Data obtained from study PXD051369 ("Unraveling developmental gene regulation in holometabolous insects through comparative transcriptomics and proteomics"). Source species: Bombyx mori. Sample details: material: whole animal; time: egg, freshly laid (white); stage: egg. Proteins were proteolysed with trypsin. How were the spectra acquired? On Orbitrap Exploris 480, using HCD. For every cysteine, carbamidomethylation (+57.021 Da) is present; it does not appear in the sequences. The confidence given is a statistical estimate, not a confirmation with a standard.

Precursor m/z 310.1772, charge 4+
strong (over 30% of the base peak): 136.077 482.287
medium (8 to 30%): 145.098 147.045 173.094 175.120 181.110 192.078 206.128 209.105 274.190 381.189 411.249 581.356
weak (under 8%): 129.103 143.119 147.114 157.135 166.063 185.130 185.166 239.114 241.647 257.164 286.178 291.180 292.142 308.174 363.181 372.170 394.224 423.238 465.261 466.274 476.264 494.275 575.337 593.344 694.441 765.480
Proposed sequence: YAHTAIVAHVR, probability 99%
PTMs: none | Formula: C56H88N18O14 | Error: +5.6 ppm | Matched intensity: 83% | Backbone bonds with an ion: 8 of 10 | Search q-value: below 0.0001 | Neutral mass: 1236.680 Da | Stretches of unproven order: Y1-H3
Annotation: 136.077 (immonium Y), 145.098 (internal TA-CO), 157.135 (internal AI-CO), 173.094 (internal TA), 175.120 (y1), 181.110 (internal AH-CO), 185.130 (internal AI), 206.128 (y3^2), 209.105 (internal AH), 239.114 (internal HT), 241.647 (y4^2), 257.164 (y2-NH3), 274.190 (y2), 286.178 (internal TAI), 291.180 (y5^2), 308.174 (internal VAH), 372.170 (b3), 381.189 (internal AHTA), 394.224 (y3-NH3), 411.249 (y3), 423.238 (internal HTAI), 465.261 (y4-NH3), 482.287 (y4), 581.356 (y5), 694.441 (y6), 765.480 (y7)